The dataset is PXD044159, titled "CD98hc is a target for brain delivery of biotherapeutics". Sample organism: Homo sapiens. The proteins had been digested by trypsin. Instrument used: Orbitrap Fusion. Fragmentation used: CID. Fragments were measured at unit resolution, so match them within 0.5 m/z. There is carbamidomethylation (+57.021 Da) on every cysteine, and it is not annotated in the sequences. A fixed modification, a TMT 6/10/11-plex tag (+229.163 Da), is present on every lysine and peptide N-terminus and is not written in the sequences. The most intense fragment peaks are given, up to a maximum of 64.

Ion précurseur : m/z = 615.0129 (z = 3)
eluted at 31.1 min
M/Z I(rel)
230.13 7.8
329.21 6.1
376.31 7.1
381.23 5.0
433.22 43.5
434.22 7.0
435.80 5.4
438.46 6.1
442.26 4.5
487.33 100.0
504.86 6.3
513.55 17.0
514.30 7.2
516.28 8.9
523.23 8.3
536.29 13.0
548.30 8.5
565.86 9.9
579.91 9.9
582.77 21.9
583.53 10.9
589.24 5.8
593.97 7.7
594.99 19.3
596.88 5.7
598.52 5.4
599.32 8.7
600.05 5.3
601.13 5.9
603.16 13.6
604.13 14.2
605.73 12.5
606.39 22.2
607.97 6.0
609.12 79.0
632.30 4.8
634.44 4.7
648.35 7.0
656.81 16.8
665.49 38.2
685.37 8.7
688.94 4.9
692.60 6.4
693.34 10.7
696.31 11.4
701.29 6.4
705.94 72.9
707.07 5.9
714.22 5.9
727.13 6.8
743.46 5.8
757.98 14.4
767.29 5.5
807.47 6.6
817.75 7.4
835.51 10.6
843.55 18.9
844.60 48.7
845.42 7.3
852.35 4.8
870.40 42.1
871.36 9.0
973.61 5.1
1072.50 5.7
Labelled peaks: b1 at 329.21 | y1 at 376.31 | b4 2+ at 381.23 | y2 at 433.22 | y2 isotope at 434.22 | y6 2+ at 435.80 | b2 at 442.26 | b6 2+ at 487.33 | b7 2+ at 516.28 | y3 at 548.30 | b8 2+ at 579.91 | p-H2O 3+ at 609.12 | b9 2+ at 648.35 | y4 at 685.37 | y10 2+ at 701.29 | b10 2+ at 705.94 | b4-H2O at 743.46 | y11 2+ at 757.98 | y6 at 870.40 | y6 isotope at 871.36 | b6 at 973.61
Candidates, best first:
  VLYRPDGQHDGK, confident
PTMs: only the fixed ones | Molecular formula: C76[13C]8H133N21[15N]2O23 | Precursor mass error: +0.8 ppm | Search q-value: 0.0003 | Protein: Contactin-1 (CNTN1, Q12860) | Observed mass: 1842.017 Da | Residues the ladder does not order: Y3-R4, P5-D6